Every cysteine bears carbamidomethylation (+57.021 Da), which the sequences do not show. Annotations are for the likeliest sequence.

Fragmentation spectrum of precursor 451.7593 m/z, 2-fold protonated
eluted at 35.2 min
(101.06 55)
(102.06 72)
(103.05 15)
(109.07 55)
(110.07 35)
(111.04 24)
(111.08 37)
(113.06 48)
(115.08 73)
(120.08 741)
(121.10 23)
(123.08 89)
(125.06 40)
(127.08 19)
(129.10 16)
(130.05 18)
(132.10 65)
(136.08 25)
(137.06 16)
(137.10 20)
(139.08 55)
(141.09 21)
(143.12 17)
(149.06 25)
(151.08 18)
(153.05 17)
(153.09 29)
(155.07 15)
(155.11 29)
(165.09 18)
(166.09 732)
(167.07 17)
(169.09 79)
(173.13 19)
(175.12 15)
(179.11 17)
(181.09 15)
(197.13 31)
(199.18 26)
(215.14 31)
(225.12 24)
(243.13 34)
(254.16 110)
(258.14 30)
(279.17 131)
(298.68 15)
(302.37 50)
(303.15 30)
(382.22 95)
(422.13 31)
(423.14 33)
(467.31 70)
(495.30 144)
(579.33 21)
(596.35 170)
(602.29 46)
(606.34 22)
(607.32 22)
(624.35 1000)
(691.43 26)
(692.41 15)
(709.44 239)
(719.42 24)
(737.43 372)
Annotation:
ion	m/z
immonium E	102.06
immonium F	120.08
y1	166.09
LE-CO internal	215.14
LE-H2O internal	225.12
LE internal	243.13
b2	254.16
y2	279.17
b3	382.22
a4	467.31
b4	495.30
a5	596.35
b5-H2O	606.34
b5-NH3	607.32
b5	624.35
a6	709.44
b6-H2O	719.42
b6	737.43
Interpretation: RPQLELF (confidence 95%)
PTMs: none
Precursor error: +2.1 ppm
Bond coverage: 5 of 6
Precursor neutral mass: 901.504 Da
Residues whose order the peaks leave open: R1-P2

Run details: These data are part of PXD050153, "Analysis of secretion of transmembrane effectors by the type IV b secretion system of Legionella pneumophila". The specimen is from Legionella pneumophila. Enzyme used for proteolysis: trypsin. The spectra come from Q Exactive, and fragmentation was by HCD.